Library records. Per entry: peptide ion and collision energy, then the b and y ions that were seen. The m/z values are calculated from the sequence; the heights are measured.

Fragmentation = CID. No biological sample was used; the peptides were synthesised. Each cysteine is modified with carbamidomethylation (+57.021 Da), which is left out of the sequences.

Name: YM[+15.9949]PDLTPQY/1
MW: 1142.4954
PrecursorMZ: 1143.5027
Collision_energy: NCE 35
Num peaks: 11
407.193 32 y3+
408.159 1 b3+
508.240 17 y4+
523.186 3 b4+
621.324 1 y5+
636.270 4 b5+
736.351 1 y6+
737.317 100 b6+
833.404 79 y7+
962.429 13 b8+
980.439 1 y8+

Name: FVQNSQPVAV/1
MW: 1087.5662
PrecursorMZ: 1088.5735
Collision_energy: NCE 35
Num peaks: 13
375.203 6 b3+
385.245 9 y4+
489.246 8 b4+
513.303 7 y5+
576.278 22 b5+
600.335 4 y6+
704.336 100 b6+
714.378 4 y7+
801.389 4 b7+
842.437 14 y8+
900.457 50 b8+
941.505 1 y9+
971.495 87 b9+

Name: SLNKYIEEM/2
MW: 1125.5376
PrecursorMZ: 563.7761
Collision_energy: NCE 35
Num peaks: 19
201.123 11 b2+
222.134 1 b4++
279.101 16 y2+
315.166 4 b3+
360.208 4 b6++
408.144 29 y3+
424.729 6 b7++
443.261 12 b4+
489.251 100 b8++
520.260 8 y8++
521.228 12 y4+
606.325 6 b5+
684.291 19 y5+
719.409 50 b6+
812.386 7 y6+
848.451 58 b7+
926.429 41 y7+
977.494 53 b8+
1039.513 1 y8+

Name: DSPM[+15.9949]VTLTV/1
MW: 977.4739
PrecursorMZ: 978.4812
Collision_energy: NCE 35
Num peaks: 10
332.218 1 y3+
433.266 1 y4+
447.154 4 b4+
532.334 3 y5+
546.223 13 b5+
647.271 15 b6+
679.370 2 y6+
760.355 99 b7+
776.422 39 y7+
861.402 100 b8+

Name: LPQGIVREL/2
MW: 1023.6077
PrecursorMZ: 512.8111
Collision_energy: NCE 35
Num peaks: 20
211.144 3 b2+
261.145 1 y2+
315.203 1 y5++
339.203 2 b3+
343.713 1 y6++
382.742 2 b7++
396.224 4 b4+
407.743 6 y7++
417.246 10 y3+
447.264 6 b8++
456.269 100 y8++
509.308 1 b5+
516.314 8 y4+
608.377 2 b6+
629.398 4 y5+
686.420 26 y6+
764.478 2 b7+
814.478 15 y7+
893.520 1 b8+
911.531 2 y8+

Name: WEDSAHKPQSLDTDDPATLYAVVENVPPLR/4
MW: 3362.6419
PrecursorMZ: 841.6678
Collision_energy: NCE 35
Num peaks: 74
241.658 1 y4++
285.465 1 b7+++
288.203 1 y2+
316.129 1 b2+
385.256 4 y3+
389.512 1 b10+++
427.207 3 b11+++
431.156 1 b3+
462.269 1 y8++
465.549 3 b12+++
476.220 1 b8++
482.309 100 y4+
499.232 1 b13+++
518.188 1 b4+
537.574 1 b14+++
540.249 2 b9++
547.322 1 y10++
575.917 1 b15+++
581.377 5 y5+
589.225 1 b5+
608.267 1 b16+++
640.307 3 b11++
685.396 3 y12++
695.420 6 y6+
697.820 4 b12++
703.324 2 b19+++
726.284 3 b6+
748.344 5 b13++
757.678 3 b20+++
771.438 5 y14++
781.357 17 b21+++
805.858 6 b14++
814.380 15 b22+++
819.964 12 y15++
824.462 18 y7+
847.403 4 b23+++
854.379 2 b7+
863.371 4 b15++
890.417 9 b24+++
923.531 6 y8+
925.815 2 y25+++
928.431 45 b25+++
934.991 1 y17++
947.416 5 b17++
978.505 1 y27+++
985.515 2 y18++
993.805 7 b27+++
997.940 9 b18++
1016.847 4 y28+++
1022.599 4 y9+
1043.029 2 y19++
1054.482 13 b19++
1063.851 70 b29+++
1079.490 1 b9+
1093.636 3 y10+
1099.571 3 y20++
1136.014 3 b20++
1166.522 1 b10+
1171.532 10 b21++
1221.066 10 b22++
1255.642 1 y23++
1256.700 1 y11+
1270.601 5 b23++
1279.607 1 b11+
1319.690 1 y24++
1335.122 4 b24++
1369.784 1 y12+
1392.143 5 b25++
1394.634 1 b12+
1423.738 1 y26++
1441.678 17 b26++
1490.204 1 b27++
1524.767 1 y28++
1610.708 1 b14+

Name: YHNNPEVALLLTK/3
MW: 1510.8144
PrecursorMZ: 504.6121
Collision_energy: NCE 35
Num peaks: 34
147.113 1 y1+
237.668 1 y4++
248.160 8 y2+
265.111 1 b4++
294.210 2 y5++
301.130 2 b2+
313.638 4 b5++
329.729 7 y6++
361.245 21 y3+
378.159 94 b6++
379.263 30 y7++
415.172 1 b3+
427.693 100 b7++
463.212 48 b8++
474.329 25 y4+
492.310 19 y9++
519.754 20 b9++
529.215 20 b4+
549.332 1 y10++
576.296 27 b10++
587.413 35 y5+
606.353 1 y11++
632.838 13 b11++
658.450 88 y6+
674.883 3 y12++
683.362 16 b12++
755.311 24 b6+
757.518 76 y7+
854.379 5 b7+
886.561 1 y8+
925.416 2 b8+
983.614 1 y9+
1038.500 1 b9+
1151.584 1 b10+

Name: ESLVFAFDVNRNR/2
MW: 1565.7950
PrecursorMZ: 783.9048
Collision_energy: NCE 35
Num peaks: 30
289.162 4 y2+
330.166 27 b3+
387.204 3 y6++
429.234 10 b4+
445.263 4 y3+
460.738 4 y7++
496.257 9 y8++
559.306 8 y4+
569.791 13 y9++
576.303 4 b5+
619.325 15 y10++
639.828 4 b11++
647.340 9 b6+
658.374 100 y5+
675.867 14 y11++
696.849 5 b12++
719.383 52 y12++
773.401 8 y6+
794.408 3 b7+
909.435 13 b8+
920.470 7 y7+
991.507 8 y8+
1008.504 1 b9+
1122.547 22 b10+
1138.575 8 y9+
1237.644 1 y10+
1278.648 8 b11+
1350.728 1 y11+
1392.691 13 b12+
1437.760 1 y12+

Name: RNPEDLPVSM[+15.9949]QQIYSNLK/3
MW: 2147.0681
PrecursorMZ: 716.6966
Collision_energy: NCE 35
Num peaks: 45
231.140 1 y4++
249.127 1 b4++
260.197 4 y2+
271.151 2 b2+
312.671 1 y5++
363.182 4 b6++
368.204 1 b3+
369.213 1 y6++
374.240 11 y3+
411.709 20 b7++
433.243 2 y7++
461.243 61 b8++
461.272 61 y4+
497.247 5 b4+
497.272 5 y8++
504.759 5 b9++
570.790 10 y9++
578.277 7 b10++
612.274 19 b5+
614.306 75 y10++
624.335 65 y5+
642.306 22 b11++
663.840 3 y11++
706.335 49 b12++
725.358 60 b6+
737.419 35 y6+
762.877 100 b13++
768.908 10 y13++
822.410 2 b7+
826.422 2 y14++
865.478 23 y7+
887.925 13 b15++
890.943 1 y15++
921.479 47 b8+
939.469 5 y16++
993.536 21 y8+
996.491 2 y17++
1008.511 6 b9+
1140.572 6 y9+
1155.546 5 b10+
1227.604 20 y10+
1283.605 3 b11+
1326.672 2 y11+
1411.663 1 b12+
1423.725 1 y12+

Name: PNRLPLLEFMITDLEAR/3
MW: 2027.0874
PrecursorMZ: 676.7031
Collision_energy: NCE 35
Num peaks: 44
212.103 1 b2+
241.148 1 b4++
244.645 1 y4++
246.156 8 y2+
289.674 1 b5++
302.158 1 y5++
346.216 2 b6++
352.682 1 y6++
368.204 2 b3+
375.199 11 y3+
402.758 7 b7++
409.224 5 y7++
467.279 16 b8++
474.745 4 y8++
481.288 5 b4+
488.283 17 y4+
540.814 48 b9++
548.279 12 y9++
578.341 1 b5+
603.310 37 y5+
606.334 65 b10++
612.800 4 y10++
662.876 42 b11++
691.425 9 b6+
704.357 100 y6+
713.400 31 b12++
770.913 26 b13++
774.411 3 y13++
804.509 10 b7+
817.441 61 y7+
827.455 15 b14++
830.953 1 y14++
909.003 4 y15++
927.495 7 b16++
933.552 16 b8+
948.482 22 y8+
966.025 2 y16++
1080.620 8 b9+
1095.550 8 y9+
1211.661 7 b10+
1224.593 3 y10+
1324.745 1 b11+
1425.792 1 b12+
1450.761 1 y12+

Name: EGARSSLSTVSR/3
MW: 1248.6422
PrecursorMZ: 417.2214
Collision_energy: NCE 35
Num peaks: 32
175.119 4 y1+
181.113 2 y3++
187.071 1 b2+
207.608 1 b4++
231.637 15 y4++
251.124 2 b5++
258.108 1 b3+
262.151 45 y2+
275.153 36 y5++
294.640 1 b6++
331.695 8 y6++
351.182 11 b7++
361.219 56 y3+
375.211 1 y7++
394.698 10 b8++
445.222 5 b9++
462.267 57 y4+
494.757 4 b10++
496.778 2 y9++
501.242 2 b5+
532.296 7 y10++
538.273 4 b11++
549.299 100 y5+
560.807 7 y11++
588.274 3 b6+
662.383 4 y6+
701.358 5 b7+
749.415 1 y7+
788.390 1 b8+
836.447 1 y8+
889.437 1 b9+
988.506 1 b10+

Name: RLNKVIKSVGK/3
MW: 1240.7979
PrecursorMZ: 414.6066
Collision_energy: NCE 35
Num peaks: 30
147.113 8 y1+
204.134 10 y2+
256.669 3 b4++
259.668 3 y5++
270.192 8 b2+
303.203 6 y3+
306.203 98 b5++
316.211 26 y6++
362.745 23 b6++
365.745 56 y7++
384.235 18 b3+
390.235 51 y4+
426.793 29 b7++
429.792 2 y8++
470.309 10 b8++
512.330 96 b4+
518.330 62 y5+
519.843 41 b9++
543.356 4 y10++
548.353 100 b10++
611.399 21 b5+
631.414 96 y6+
724.483 18 b6+
730.482 11 y7+
852.578 1 b7+
858.577 1 y8+
939.610 1 b8+
972.620 1 y9+
1085.704 1 y10+
1095.700 1 b10+

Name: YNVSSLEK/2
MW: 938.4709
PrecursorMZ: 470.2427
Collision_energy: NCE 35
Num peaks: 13
147.113 4 y1+
276.155 3 y2+
278.114 70 b2+
377.182 22 b3+
389.239 3 y3+
464.214 1 b4+
476.271 15 y4+
551.246 1 b5+
563.304 76 y5+
662.372 100 y6+
664.330 2 b6+
776.415 18 y7+
793.373 3 b7+